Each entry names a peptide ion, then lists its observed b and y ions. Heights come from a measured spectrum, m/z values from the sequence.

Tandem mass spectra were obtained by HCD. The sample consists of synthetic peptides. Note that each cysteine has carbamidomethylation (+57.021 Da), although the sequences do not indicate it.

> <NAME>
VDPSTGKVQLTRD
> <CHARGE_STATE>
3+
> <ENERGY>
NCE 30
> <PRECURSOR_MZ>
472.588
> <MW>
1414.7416
| peak_mz | abundance % | label |
| :-: | :-: | :-: |
| 601.3304 | 100 | y11²⁺ |
| 552.8040 | 85 | y10²⁺ |
| 509.2880 | 39 | y9²⁺ |
| 215.1026 | 24 | b2 |
| 632.3362 | 18 | y5 |
| 731.4046 | 18 | y6 |
| 134.0448 | 15 | y1 |
| 458.7642 | 15 | y8²⁺ |
| 504.2776 | 13 | y4 |
| 391.1936 | 12 | y3 |
| 658.8439 | 7 | y12²⁺ |
| 916.5211 | 7 | y8 |
| 430.2534 | 4 | y7²⁺ |
| 859.4996 | 4 | y7 |
| 290.1459 | 3 | y2 |
| 1017.5687 | 3 | y9 |
| 1104.6007 | 3 | y10 |

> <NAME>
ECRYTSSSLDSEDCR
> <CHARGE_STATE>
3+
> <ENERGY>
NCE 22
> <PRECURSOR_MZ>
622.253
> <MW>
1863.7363
| peak_mz | abundance % | label |
| :-: | :-: | :-: |
| 781.2781 | 100 | y6 |
| 666.2512 | 50 | y5 |
| 600.2535 | 31 | b10²⁺ |
| 971.3887 | 23 | b8 |
| 450.1765 | 20 | y3 |
| 579.2191 | 20 | y4 |
| 486.1980 | 16 | b8²⁺ |
| 894.3622 | 14 | y7 |
| 542.7401 | 13 | b9²⁺ |
| 447.6847 | 12 | y7²⁺ |
| 391.1427 | 9 | y6²⁺ |
| 884.3567 | 9 | b7 |
| 335.1496 | 8 | y2 |
| 643.7695 | 8 | b11²⁺ |
| 797.3246 | 8 | b6 |
| 333.6292 | 7 | y5²⁺ |
| 491.2007 | 7 | y8²⁺ |
| 981.3942 | 7 | y8 |
| 1084.4728 | 6 | b9 |
| 442.6820 | 5 | b7²⁺ |
| 534.7167 | 5 | y9²⁺ |
| 710.2927 | 4 | b5 |
| 1199.4998 | 3 | b10 |
| 175.1190 | 2 | y1 |
| 355.6500 | 2 | b5²⁺ |
| 399.1660 | 2 | b6²⁺ |
| 578.2328 | 2 | y10²⁺ |
| 609.2449 | 2 | b4 |
| 708.2908 | 2 | b12²⁺ |
| 765.8043 | 2 | b13²⁺ |
| 788.3388 | 2 | y13²⁺ |
| 1068.4263 | 2 | y9 |

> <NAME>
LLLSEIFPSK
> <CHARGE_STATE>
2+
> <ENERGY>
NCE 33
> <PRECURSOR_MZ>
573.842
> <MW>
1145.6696
| peak_mz | abundance % | label |
| :-: | :-: | :-: |
| 331.1976 | 100 | y3 |
| 227.1754 | 94 | b2 |
| 920.5088 | 87 | y8 |
| 807.4247 | 65 | y7 |
| 478.2660 | 34 | y4 |
| 720.3926 | 15 | y6 |
| 591.3501 | 14 | y5 |
| 1033.5928 | 10 | y9 |
| 234.1448 | 7 | y2 |
| 147.1128 | 6 | y1 |
| 340.2595 | 6 | b3 |
| 556.3341 | 4 | b5 |
| 427.2915 | 2 | b4 |
| 460.7580 | 2 | y8²⁺ |

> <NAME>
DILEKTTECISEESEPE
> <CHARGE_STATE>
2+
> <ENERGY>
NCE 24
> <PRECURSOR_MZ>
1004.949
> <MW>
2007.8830
| peak_mz | abundance % | label |
| :-: | :-: | :-: |
| 245.1132 | 100 | y2 |
| 1203.5925 | 7 | b10 |
| 930.4778 | 6 | b8 |
| 229.1183 | 3 | b2 |
| 774.8585 | 3 | b13²⁺ |
| 148.0604 | 2 | y1 |
| 342.2024 | 2 | b3 |
| 374.1558 | 2 | y3 |
| 461.1878 | 2 | y4 |
| 471.2449 | 2 | b4 |
| 590.2304 | 2 | y5 |
| 700.3876 | 2 | b6 |
| 801.4352 | 2 | b7 |
| 806.3051 | 2 | y7 |
| 818.3746 | 2 | b14²⁺ |
| 1090.5085 | 2 | b9 |
| 882.8958 | 1 | b15²⁺ |
| 890.8933 | 1 | y15²⁺ |
| 1079.4198 | 1 | y9 |
| 1290.6246 | 1 | b11 |
| 1419.6672 | 1 | b12 |

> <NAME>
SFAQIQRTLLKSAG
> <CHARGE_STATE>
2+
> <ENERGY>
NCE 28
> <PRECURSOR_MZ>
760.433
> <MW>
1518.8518
| peak_mz | abundance % | label |
| :-: | :-: | :-: |
| 1158.6630 | 100 | b10 |
| 687.3986 | 71 | b12²⁺ |
| 722.9172 | 50 | b13²⁺ |
| 362.2034 | 43 | y4 |
| 1045.5789 | 43 | b9 |
| 235.1077 | 21 | b2 |
| 643.3830 | 21 | y12²⁺ |
| 434.2034 | 14 | b4 |
| 475.2875 | 14 | y5 |
| 643.8826 | 14 | b11²⁺ |
| 973.5789 | 14 | y9 |
| 1086.6630 | 14 | y10 |
| 1286.7579 | 14 | b11 |
| 306.1448 | 7 | b3 |
| 466.7511 | 7 | b8²⁺ |
| 845.5203 | 7 | y8 |
| 932.4948 | 7 | b8 |

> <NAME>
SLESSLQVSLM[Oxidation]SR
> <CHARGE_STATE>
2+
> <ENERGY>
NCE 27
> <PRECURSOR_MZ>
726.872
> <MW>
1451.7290
| peak_mz | abundance % | label |
| :-: | :-: | :-: |
| 609.3025 | 100 | y5 |
| 708.3709 | 80 | y6 |
| 836.4294 | 77 | y7 |
| 1123.5776 | 68 | y10 |
| 201.1234 | 65 | b2 |
| 1036.5455 | 47 | y9 |
| 522.2704 | 43 | y4 |
| 949.5135 | 37 | y8 |
| 330.1660 | 31 | b3 |
| 1252.6201 | 28 | y11 |
| 409.1864 | 24 | y3 |
| 262.1510 | 19 | y2 |
| 745.3727 | 15 | b7 |
| 844.4411 | 10 | b8 |
| 175.1190 | 8 | y1 |
| 417.1980 | 8 | b4 |
| 617.3141 | 8 | b6 |
| 626.8137 | 7 | y11²⁺ |

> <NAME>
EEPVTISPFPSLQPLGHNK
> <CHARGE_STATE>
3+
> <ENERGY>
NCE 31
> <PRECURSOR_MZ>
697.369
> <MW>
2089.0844
| peak_mz | abundance % | label |
| :-: | :-: | :-: |
| 665.3729 | 100 | y6 |
| 1090.6003 | 58 | y10 |
| 545.8038 | 55 | y10²⁺ |
| 711.3804 | 43 | y13²⁺ |
| 667.8644 | 32 | y12²⁺ |
| 259.0925 | 19 | b2 |
| 455.2361 | 16 | y4 |
| 1334.7216 | 13 | y12 |
| 333.1901 | 12 | y6²⁺ |
| 619.3380 | 12 | y11²⁺ |
| 993.5476 | 12 | y9 |
| 261.1557 | 9 | y2 |
| 793.4315 | 9 | y7 |
| 906.5156 | 8 | y8 |
| 916.5069 | 8 | y17²⁺ |
| 568.3202 | 5 | y5 |
| 767.9225 | 5 | y14²⁺ |
| 1237.6688 | 5 | y11 |
| 1421.7535 | 5 | y13 |
| 356.1452 | 4 | b3 |
| 398.2146 | 4 | y3 |
| 669.3454 | 3 | b6 |
| 867.9805 | 3 | y16²⁺ |
| 756.3774 | 2 | b7 |

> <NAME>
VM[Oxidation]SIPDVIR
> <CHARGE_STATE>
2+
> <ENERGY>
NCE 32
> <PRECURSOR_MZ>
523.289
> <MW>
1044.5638
| peak_mz | abundance % | label |
| :-: | :-: | :-: |
| 599.3511 | 100 | y5 |
| 799.4672 | 76 | y7 |
| 247.1111 | 27 | b2 |
| 334.1431 | 17 | b3 |
| 387.2714 | 16 | y3 |
| 712.4352 | 9 | y6 |
| 175.1190 | 6 | y1 |
| 300.1792 | 5 | y5²⁺ |
| 473.7549 | 4 | y8²⁺ |
| 946.5026 | 4 | y8 |
| 288.2030 | 2 | y2 |
| 447.2272 | 2 | b4 |
| 502.2984 | 2 | y4 |

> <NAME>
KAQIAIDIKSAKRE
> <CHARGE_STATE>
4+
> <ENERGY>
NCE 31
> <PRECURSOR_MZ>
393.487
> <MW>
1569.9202
| peak_mz | abundance % | label |
| :-: | :-: | :-: |
| 473.7694 | 100 | y8²⁺ |
| 590.3256 | 87 | y5 |
| 530.3115 | 73 | y9²⁺ |
| 416.2560 | 67 | y7²⁺ |
| 441.2820 | 62 | b4 |
| 328.1979 | 44 | b3 |
| 359.7140 | 43 | y6²⁺ |
| 718.4206 | 37 | y6 |
| 565.8300 | 34 | y10²⁺ |
| 512.3191 | 31 | b5 |
| 503.2936 | 13 | y4 |
| 200.1394 | 7 | b2 |
| 831.5047 | 7 | y7 |
| 946.5316 | 7 | y8 |
| 277.8398 | 6 | y7³⁺ |
| 353.8767 | 5 | y9³⁺ |
| 432.2565 | 5 | y3 |
| 304.1616 | 4 | y2 |
| 423.2626 | 4 | b12³⁺ |
| 622.3721 | 4 | y11²⁺ |
| 148.0604 | 3 | y1 |
| 256.6632 | 3 | b5²⁺ |
| 316.1821 | 3 | y8³⁺ |
| 164.6026 | 2 | b3²⁺ |
| 295.6665 | 2 | y5²⁺ |
| 740.4301 | 1 | b7 |